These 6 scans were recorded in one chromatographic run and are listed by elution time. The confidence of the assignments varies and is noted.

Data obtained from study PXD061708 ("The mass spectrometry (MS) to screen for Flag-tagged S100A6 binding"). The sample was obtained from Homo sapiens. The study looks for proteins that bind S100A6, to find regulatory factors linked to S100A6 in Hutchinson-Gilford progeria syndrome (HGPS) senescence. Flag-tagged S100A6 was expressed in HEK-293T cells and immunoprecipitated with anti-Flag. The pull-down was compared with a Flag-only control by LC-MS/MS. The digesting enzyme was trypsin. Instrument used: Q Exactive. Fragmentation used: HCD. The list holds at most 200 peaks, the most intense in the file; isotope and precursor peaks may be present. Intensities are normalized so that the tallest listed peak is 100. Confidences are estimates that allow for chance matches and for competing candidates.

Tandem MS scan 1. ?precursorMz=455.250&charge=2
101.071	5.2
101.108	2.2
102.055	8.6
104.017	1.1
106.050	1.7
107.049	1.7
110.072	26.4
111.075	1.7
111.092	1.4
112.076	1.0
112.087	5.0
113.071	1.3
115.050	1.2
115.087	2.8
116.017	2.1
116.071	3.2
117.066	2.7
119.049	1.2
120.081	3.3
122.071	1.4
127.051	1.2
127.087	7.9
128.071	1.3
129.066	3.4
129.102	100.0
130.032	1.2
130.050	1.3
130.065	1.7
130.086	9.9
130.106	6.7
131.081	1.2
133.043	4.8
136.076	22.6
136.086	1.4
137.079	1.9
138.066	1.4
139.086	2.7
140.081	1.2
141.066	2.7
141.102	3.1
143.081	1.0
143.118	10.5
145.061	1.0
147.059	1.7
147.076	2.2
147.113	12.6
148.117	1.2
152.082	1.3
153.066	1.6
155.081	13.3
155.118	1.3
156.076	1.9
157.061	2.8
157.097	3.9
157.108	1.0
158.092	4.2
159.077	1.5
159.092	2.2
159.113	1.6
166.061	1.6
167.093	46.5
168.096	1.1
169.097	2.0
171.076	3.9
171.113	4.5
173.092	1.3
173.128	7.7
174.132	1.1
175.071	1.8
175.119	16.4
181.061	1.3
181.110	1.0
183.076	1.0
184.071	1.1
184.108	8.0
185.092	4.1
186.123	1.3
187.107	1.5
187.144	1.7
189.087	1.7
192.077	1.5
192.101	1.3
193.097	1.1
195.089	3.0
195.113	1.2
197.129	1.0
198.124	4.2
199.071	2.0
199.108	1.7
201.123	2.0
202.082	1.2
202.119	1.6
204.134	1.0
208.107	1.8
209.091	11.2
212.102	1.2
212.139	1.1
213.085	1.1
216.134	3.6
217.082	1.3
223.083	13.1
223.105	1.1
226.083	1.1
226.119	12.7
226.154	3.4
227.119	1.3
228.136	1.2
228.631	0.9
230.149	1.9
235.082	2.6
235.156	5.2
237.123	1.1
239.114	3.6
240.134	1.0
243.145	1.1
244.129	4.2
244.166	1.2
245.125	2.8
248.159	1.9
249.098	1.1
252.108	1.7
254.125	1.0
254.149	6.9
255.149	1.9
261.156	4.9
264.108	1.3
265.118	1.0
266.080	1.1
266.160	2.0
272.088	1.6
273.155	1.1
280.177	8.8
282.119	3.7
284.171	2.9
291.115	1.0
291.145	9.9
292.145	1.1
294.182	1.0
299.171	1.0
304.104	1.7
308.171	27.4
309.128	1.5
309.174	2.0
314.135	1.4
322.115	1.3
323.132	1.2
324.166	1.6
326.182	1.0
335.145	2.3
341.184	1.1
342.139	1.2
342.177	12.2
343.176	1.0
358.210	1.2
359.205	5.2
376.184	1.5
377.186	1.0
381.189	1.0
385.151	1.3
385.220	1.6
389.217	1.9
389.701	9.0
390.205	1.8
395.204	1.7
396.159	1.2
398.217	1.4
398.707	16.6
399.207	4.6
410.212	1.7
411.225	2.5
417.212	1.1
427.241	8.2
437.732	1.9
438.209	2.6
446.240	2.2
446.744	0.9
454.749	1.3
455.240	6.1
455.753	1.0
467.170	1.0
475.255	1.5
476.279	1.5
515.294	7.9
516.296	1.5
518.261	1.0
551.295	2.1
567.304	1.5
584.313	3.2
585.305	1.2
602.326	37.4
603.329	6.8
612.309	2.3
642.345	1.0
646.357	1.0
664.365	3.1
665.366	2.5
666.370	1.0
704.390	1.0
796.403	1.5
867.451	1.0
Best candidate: LH(+57.02)SGVPSR [0.50]; alternatively other [0.50]
Fragment ions: y6 at 602.33, b2 at 308.17, H immonium at 110.07, y7++ at 398.71, y1 at 175.12, internal SGV-H2O at 226.12, y3-NH3 at 342.18, y7-H2O++ at 389.70, a2 at 280.18, y5 at 515.29, internal GVP at 254.15, y6 M+1 at 603.33, y3 at 359.21, R-NH3 immonium at 112.09, y7++ M+1 at 399.21, y1-NH3 at 158.09, internal SGV at 244.13, y6-H2O at 584.31, y2-NH3 at 245.13, internal H(+57.02)SGV at 438.21, prec-H2O++ at 446.24, b5 at 551.30, b2 M+1 at 309.17, y7-H2O++ M+1 at 390.21, H immonium M+1 at 111.08, b3 at 395.20, y7 at 796.40, y5 M+1 at 516.30, y6-NH3 at 585.31, internal SGVP at 341.18, y1-H2O at 157.11, prec-H2O++ M+1 at 446.74

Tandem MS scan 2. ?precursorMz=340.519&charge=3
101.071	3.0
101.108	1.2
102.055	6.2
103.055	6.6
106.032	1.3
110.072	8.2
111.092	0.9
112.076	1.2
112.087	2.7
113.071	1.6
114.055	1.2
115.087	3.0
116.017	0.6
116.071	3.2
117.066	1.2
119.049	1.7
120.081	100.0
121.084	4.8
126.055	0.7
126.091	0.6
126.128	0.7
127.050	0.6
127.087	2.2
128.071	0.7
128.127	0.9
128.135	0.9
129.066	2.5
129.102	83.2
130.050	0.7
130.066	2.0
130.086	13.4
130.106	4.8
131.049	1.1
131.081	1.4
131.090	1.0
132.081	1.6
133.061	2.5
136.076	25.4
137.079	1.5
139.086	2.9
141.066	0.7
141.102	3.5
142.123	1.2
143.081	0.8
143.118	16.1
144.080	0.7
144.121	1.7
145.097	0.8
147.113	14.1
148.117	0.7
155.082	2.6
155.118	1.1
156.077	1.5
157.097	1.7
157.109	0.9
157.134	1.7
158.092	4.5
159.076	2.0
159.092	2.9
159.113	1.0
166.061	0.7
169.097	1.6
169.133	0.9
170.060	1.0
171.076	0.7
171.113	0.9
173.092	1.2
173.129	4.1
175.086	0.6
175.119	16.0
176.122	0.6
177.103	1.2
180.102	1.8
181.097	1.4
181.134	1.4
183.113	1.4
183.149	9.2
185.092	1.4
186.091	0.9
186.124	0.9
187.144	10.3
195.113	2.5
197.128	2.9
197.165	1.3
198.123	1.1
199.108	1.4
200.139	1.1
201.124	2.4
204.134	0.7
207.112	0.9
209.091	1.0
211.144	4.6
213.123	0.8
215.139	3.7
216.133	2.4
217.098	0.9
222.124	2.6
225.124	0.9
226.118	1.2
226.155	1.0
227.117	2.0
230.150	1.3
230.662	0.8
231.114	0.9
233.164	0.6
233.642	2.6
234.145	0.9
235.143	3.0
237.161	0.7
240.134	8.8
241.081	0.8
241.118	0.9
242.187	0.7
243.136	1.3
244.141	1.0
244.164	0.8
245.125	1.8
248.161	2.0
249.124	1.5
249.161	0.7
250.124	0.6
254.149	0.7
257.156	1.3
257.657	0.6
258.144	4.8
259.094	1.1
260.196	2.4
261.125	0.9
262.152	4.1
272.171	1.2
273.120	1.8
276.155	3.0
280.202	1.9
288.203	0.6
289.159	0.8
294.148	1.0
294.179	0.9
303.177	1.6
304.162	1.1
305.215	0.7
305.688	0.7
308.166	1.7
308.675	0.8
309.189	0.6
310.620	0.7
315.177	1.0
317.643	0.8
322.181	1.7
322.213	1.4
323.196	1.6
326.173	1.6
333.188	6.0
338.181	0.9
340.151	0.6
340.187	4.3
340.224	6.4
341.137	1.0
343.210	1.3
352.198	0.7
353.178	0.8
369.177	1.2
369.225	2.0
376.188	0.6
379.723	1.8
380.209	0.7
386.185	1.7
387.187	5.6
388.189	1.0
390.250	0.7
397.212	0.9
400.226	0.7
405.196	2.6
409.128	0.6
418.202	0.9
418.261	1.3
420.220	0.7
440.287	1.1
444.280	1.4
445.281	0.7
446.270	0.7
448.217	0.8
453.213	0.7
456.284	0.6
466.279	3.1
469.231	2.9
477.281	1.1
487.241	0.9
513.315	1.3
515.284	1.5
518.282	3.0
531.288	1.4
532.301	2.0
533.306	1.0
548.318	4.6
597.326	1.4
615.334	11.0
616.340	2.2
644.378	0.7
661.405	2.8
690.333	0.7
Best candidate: FEKPLEEK [0.90]
Fragment ions: F immonium at 120.08, y1-H2O at 129.10, y1 at 147.11, y1-NH3 at 130.09, y5 at 615.33, E immonium at 102.06, y3-H2O at 387.19, F immonium M+1 at 121.08, y2-H2O at 258.14, internal PLE at 340.19, y4 at 518.28, y2 at 276.16, internal PLEE at 469.23, y3 at 405.20, y5 M+1 at 616.34, y2-NH3++ at 130.07, a2 at 249.12, y5-H2O at 597.33, K immonium at 101.11, y3-H2O M+1 at 388.19, y1 M+1 at 148.12

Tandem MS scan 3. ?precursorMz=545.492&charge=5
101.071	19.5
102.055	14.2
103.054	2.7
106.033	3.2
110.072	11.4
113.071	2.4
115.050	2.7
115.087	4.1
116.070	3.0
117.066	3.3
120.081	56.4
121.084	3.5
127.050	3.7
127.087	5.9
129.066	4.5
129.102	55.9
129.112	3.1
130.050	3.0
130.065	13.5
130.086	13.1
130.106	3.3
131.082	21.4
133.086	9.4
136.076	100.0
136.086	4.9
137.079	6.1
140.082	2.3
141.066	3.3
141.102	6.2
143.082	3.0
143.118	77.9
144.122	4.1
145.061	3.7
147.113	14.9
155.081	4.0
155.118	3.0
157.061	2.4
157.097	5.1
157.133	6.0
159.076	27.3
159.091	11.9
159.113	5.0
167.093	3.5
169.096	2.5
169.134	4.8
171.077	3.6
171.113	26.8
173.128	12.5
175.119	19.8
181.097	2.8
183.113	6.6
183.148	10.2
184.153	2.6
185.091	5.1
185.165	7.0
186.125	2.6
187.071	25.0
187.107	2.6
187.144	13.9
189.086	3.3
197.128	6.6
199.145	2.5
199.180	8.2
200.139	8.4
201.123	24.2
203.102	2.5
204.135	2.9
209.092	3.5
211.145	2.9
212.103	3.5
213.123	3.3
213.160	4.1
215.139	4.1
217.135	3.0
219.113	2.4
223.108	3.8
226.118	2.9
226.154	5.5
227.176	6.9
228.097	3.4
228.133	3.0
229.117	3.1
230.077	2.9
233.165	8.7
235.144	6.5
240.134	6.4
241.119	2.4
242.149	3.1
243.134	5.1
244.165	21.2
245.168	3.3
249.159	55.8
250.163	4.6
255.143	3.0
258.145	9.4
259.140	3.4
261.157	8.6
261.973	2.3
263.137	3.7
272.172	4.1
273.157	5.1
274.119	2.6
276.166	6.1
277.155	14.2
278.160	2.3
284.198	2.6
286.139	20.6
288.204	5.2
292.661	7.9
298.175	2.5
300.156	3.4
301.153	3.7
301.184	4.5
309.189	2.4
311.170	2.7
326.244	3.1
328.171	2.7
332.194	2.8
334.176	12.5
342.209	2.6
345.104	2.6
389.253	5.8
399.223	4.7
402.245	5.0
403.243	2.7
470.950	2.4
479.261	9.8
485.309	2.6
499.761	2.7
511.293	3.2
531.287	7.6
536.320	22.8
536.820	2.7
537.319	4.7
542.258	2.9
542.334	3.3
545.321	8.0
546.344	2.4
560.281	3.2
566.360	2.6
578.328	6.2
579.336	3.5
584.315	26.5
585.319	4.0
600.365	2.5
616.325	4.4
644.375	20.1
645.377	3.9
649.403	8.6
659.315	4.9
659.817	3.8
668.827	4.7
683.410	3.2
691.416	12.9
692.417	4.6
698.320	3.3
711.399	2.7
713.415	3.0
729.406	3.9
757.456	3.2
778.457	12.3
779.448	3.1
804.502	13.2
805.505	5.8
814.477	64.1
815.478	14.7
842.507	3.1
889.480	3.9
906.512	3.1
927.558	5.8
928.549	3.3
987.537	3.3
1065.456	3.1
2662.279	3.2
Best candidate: EELMRM(+15.99)LAEDELRDAVLLVFANK via the M+2 peak [0.40]; alternatively EELM(+15.99)RMLAEDELRDAVLLVFANK via the M+2 peak [0.10]; alternatively other [0.50]
Fragment ions (best match): F immonium at 120.08, y1-H2O at 129.10, y10-H2O++ at 536.32, y2++ at 131.08, y1 at 147.11, a1 at 102.06, y7 at 804.50, y1-NH3 at 130.09, y6 at 691.42, y4 at 479.26, y2 at 261.16, y4++ at 240.13, y5 at 578.33, y7 M+1 at 805.51, b5 at 659.32, y10-H2O++ M+2 at 537.32, y6 M+1 at 692.42, y5 M+1 at 579.34, F immonium M+1 at 121.08, R immonium at 129.11, y3 at 332.19, y10-H2O++ M+1 at 536.82

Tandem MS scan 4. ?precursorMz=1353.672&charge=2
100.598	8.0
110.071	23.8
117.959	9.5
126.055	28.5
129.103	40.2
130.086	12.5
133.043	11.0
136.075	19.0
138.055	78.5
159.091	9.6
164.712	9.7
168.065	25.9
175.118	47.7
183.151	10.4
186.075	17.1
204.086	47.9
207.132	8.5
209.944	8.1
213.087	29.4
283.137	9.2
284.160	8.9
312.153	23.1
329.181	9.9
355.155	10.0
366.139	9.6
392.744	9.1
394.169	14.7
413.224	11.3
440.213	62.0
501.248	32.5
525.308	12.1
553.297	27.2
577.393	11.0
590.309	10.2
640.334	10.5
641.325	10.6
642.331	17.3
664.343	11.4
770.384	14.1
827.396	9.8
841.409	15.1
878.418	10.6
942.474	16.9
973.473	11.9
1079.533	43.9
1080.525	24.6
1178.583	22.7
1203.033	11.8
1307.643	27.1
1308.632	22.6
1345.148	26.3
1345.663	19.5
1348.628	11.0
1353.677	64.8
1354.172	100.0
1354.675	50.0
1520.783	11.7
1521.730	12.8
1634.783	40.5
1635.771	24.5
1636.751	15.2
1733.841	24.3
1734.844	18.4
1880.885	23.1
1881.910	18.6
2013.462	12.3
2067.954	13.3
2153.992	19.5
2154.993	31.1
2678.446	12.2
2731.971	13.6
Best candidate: PDVQISWFVNNVEVHTAQTQTHR [0.99]
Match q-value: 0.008
Fragment ions: prec++ M+1 at 1354.17, prec++ at 1353.68, b4 at 440.21, prec++ M+2 at 1354.68, y1 at 175.12, y9 at 1079.53, y14 at 1634.78, b2 at 213.09, b5 at 553.30, y11 at 1307.64, prec-NH3++ at 1345.15, y15 at 1733.84, H immonium at 110.07, b3 at 312.15, y10 at 1178.58, y15 M+1 at 1734.84, y5 at 642.33, y8 at 942.47, y6 at 770.38, b8 at 973.47, y3 at 413.22, b6 at 640.33, internal QIS at 329.18, W immonium at 159.09, a3 at 284.16

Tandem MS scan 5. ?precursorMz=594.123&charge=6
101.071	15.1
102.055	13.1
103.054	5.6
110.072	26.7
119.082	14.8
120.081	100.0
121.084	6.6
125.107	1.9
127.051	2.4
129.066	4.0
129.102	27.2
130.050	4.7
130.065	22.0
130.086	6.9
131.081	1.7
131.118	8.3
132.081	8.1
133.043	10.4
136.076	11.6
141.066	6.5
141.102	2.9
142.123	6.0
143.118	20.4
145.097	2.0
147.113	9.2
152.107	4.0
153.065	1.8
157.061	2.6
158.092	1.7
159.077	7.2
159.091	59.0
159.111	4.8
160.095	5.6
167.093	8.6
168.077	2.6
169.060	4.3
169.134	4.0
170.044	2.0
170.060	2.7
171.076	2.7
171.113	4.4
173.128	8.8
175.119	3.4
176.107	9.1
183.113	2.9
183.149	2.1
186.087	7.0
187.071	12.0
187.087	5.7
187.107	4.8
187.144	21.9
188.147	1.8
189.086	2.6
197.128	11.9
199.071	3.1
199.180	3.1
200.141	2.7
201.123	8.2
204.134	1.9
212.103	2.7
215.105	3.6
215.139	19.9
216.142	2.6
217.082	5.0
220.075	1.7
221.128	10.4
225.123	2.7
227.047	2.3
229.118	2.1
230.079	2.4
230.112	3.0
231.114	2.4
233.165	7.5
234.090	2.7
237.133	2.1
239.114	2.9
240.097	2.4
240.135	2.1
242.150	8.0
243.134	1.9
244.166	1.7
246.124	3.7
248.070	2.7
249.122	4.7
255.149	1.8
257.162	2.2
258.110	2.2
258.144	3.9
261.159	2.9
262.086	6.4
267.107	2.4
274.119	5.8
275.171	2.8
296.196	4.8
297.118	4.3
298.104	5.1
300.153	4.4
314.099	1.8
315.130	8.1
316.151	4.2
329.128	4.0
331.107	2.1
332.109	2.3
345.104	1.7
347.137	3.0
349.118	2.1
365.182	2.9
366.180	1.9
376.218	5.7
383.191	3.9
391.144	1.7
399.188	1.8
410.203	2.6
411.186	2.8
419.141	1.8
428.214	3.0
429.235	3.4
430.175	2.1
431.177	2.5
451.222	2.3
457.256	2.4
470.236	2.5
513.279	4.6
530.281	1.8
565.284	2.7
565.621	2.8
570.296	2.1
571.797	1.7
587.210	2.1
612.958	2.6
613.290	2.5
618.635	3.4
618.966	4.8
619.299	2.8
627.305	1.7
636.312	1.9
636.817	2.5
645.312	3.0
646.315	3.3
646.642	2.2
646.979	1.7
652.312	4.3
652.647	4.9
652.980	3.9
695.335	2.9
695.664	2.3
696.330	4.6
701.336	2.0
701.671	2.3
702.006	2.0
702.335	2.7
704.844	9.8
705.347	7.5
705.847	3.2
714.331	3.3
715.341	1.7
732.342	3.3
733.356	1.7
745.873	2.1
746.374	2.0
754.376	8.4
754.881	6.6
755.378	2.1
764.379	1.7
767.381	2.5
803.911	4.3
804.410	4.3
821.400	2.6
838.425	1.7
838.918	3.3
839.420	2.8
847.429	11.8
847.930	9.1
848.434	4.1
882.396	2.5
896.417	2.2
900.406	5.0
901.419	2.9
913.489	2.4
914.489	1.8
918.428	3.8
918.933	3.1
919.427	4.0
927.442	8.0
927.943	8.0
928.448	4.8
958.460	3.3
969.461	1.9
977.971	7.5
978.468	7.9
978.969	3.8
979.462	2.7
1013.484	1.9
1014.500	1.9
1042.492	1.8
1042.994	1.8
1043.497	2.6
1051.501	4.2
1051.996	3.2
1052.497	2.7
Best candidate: LTVDTDSWLQGEIFTC(+57.02)SVVHEALHNH(+57.02)HTQK [0.35]; alternatively LTVDTDSWLQGEIFTC(+57.02)SVVHEALH(+57.02)NHHTQK [0.35]; alternatively other [0.30]
Fragment ions (best match): F immonium at 120.08, W immonium at 159.09, y1-H2O at 129.10, H immonium at 110.07, a2 at 187.14, b2 at 215.14, Q immonium at 101.07, E immonium at 102.06, internal GE at 187.07, b2-H2O at 197.13, y14++ at 847.43, internal FT-CO at 221.13, C(cam) immonium at 133.04, y11++ at 704.84, y1 at 147.11, y14++ M+1 at 847.93, internal TV-CO at 173.13, y12++ at 754.38, internal TV at 201.12, internal QGE at 315.13, y15++ M+1 at 927.94, internal LQ at 242.15, y15++ at 927.44, y16++ M+1 at 978.47, internal IF-CO at 233.17, y16++ at 977.97, y11++ M+1 at 705.35, internal GE-CO at 159.08, internal QG at 186.09, y1-NH3 at 130.09, y12++ M+1 at 754.88, F immonium M+1 at 121.08, internal TC(+57.02) at 262.09, internal SW at 274.12, y3 at 376.22, W immonium M+1 at 160.10, internal DT at 217.08, b8-H2O at 900.41, y16+++ M+1 at 652.65, y15+++ M+1 at 618.97, y15++ M+2 at 928.45, b3-H2O at 296.20, internal SV at 187.11, internal FT at 249.12, y11-NH3++ at 696.33, y4 at 513.28, internal GEI at 300.15, internal QGE-H2O at 297.12, internal GE-H2O at 169.06, y16+++ at 652.31, y13++ at 803.91, y13++ M+1 at 804.41, internal TVD at 316.15, y17++ at 1051.50, y14++ M+2 at 848.43, internal C(+57.02)SV-H2O at 329.13, b8 M+1 at 919.43, y2-NH3 at 258.14, y16+++ M+2 at 652.98, y16++ M+2 at 978.97, b8 at 918.43, internal SW-CO at 246.12, y15+++ at 618.64, b4 at 429.24, y14-NH3++ at 838.92, b7-H2O at 714.33, b7 at 732.34, y7 at 958.46, y11++ M+2 at 705.85, y17++ M+1 at 1052.00, internal DT-H2O at 199.07, b6 at 645.31, internal TQ at 230.11, internal LQGE at 428.21, internal C(+57.02)SV at 347.14, internal HT at 239.11, internal IF at 261.16, internal TV-H2O at 183.11, y14+++ M+1 at 565.62, y15+++ M+2 at 619.30, y14-NH3++ M+1 at 839.42, y2 at 275.17, y17+++ M+3 at 702.34, y17++ M+2 at 1052.50, internal TC(+57.02)-CO at 234.09, internal EI-H2O at 225.12, y16++ M+3 at 979.46, y14+++ at 565.28, internal TQ-H2O at 212.10, internal C(+57.02)S at 248.07, internal DT-CO at 189.09, y6 at 821.40, y17-H2O++ M+2 at 1043.50, b2 M+1 at 216.14, internal VDTD at 431.18, y10++ M+1 at 636.82, y11+++ at 470.24, internal FT-H2O at 231.11, internal HE at 267.11, y17+++ M+1 at 701.67, internal DTD at 332.11, y2-H2O at 257.16, internal TC(+57.02)S-H2O at 331.11, y12++ M+2 at 755.38, internal VH at 237.13, y12-NH3++ at 745.87, internal TC(+57.02)S at 349.12, y12-NH3++ M+1 at 746.37, y17+++ M+2 at 702.01, y17+++ at 701.34, b9-H2O at 1013.48, internal VHE at 366.18, y16-NH3++ at 969.46, internal EI at 243.13, y10++ at 636.31, a2 M+1 at 188.15, internal DTDS at 419.14, y17-H2O++ at 1042.49, b5 at 530.28, internal DTD-H2O at 314.10, y17-H2O++ M+1 at 1042.99, internal QG-CO at 158.09, b6-H2O at 627.31, y9++ at 571.80, internal C(+57.02)S-CO at 220.08, y14-H2O++ at 838.43, b7-H2O M+1 at 715.34

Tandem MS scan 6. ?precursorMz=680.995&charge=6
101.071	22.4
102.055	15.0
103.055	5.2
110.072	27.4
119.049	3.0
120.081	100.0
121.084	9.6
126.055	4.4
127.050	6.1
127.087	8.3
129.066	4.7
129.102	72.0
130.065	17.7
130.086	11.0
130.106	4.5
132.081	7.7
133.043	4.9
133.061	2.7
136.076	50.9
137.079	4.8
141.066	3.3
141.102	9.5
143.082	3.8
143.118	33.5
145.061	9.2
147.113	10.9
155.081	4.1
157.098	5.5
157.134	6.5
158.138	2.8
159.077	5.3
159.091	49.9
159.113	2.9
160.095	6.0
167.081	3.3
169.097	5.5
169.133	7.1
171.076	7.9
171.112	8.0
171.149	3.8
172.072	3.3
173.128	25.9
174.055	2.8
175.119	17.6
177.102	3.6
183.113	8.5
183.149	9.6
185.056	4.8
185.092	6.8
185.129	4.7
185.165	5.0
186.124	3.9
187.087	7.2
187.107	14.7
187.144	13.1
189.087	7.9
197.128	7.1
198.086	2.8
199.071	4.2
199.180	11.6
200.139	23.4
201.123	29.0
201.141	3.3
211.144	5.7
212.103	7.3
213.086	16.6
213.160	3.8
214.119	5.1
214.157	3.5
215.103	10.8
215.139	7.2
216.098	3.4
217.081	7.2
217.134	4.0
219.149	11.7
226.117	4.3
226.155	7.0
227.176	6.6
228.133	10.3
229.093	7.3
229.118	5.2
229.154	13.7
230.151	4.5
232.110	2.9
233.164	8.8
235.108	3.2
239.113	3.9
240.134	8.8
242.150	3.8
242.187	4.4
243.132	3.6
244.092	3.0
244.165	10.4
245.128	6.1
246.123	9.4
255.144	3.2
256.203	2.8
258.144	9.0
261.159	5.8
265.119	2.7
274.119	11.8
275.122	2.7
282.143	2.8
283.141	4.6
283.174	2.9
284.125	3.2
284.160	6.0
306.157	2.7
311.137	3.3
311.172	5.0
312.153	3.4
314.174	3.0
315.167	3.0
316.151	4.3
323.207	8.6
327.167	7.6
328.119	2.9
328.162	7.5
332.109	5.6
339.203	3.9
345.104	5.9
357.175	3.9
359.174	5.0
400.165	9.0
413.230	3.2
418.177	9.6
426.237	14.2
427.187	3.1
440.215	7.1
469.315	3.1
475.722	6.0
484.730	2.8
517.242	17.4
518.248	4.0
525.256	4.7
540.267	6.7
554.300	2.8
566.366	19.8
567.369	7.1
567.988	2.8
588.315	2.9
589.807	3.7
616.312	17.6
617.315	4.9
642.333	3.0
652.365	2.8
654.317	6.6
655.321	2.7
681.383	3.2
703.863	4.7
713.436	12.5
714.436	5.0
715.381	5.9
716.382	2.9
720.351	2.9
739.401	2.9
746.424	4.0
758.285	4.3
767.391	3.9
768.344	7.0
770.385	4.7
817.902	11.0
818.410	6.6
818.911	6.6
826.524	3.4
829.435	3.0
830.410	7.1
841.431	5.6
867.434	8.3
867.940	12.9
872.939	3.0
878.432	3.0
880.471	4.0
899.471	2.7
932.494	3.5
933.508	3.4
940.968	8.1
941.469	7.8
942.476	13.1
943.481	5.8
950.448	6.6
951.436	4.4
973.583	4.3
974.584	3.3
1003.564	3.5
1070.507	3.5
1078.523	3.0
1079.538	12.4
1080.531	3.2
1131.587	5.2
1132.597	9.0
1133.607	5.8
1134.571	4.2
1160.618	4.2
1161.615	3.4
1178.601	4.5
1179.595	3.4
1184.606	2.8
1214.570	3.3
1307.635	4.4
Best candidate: (+57.02)-VTC(+57.02)VVVDVSEDDPDVQISWFVNNVEVHTAQTQTHR [0.85]; alternatively other [0.15]
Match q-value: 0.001
Fragment ions: F immonium at 120.08, a1 at 129.10, W immonium at 159.09, H immonium at 110.07, Q immonium at 101.07, y1 at 175.12, b5 at 616.31, b4 at 517.24, E immonium at 102.06, y8 at 942.48, y15++ M+1 at 867.94, y9 at 1079.54, y14++ at 817.90, F immonium M+1 at 121.08, b3 at 418.18, b3-H2O at 400.17, b2 at 258.14, b2-H2O at 240.13, y15++ at 867.43, y16++ at 940.97, y16++ M+1 at 941.47, internal VNN at 328.16, internal PDVQ at 440.22, b7 at 830.41, y9++ at 540.27, y14++ M+2 at 818.91, y14++ M+1 at 818.41, y11++ at 654.32, W immonium M+1 at 160.10, b6 at 715.38, y8 M+1 at 943.48, internal SED at 332.11, y7 at 841.43, b1 at 157.10, internal C(+57.02)VV at 359.17, b5 M+1 at 617.32, C(cam) immonium at 133.04, y12++ at 703.86, y6 at 770.39, a2 at 230.15, y10 at 1178.60, a1 M+1 at 130.11, y11 at 1307.64, internal VSE at 316.15, b4 M+1 at 518.25, y10++ at 589.81, internal PDV at 312.15, y10 M+1 at 1179.60, y3 at 413.23, y5 at 642.33, b6 M+1 at 716.38, a5 at 588.32